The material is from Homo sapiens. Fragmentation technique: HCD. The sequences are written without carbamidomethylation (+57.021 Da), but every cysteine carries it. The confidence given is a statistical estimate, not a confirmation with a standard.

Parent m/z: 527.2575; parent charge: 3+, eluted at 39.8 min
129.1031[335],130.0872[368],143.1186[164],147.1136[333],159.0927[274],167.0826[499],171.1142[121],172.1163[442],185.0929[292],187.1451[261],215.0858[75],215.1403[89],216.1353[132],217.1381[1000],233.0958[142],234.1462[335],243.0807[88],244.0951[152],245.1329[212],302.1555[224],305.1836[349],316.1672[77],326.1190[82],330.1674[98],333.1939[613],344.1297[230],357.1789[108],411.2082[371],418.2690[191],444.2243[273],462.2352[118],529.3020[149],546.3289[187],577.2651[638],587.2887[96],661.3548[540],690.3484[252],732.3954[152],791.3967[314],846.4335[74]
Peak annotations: 147.1136: y1, 234.1462: y2, 305.1836: y3, 418.2690: y4, 546.3289: y5, 661.3548: y6, 732.3954: y7, 846.4335: y8, 245.1329: b2, 302.1555: b3, 587.2887: b6, 129.1031: y1-18, 130.0872: y1-17, 216.1353: y2-18, 529.3020: y5-17, 217.1381: a2, 143.1186: int(LG-28), 171.1142: int(LG), 244.0951: int(DQ), 357.1789: int(DQL)
First choice: MLGLGDM(ox)NADQLASK
Confidence in the match: 99%
Next best: -
Precursor error: +7.9 ppm
Backbone bonds with an ion: 11 of 14
Order not shown by the fragments: M1-L2, L4-D6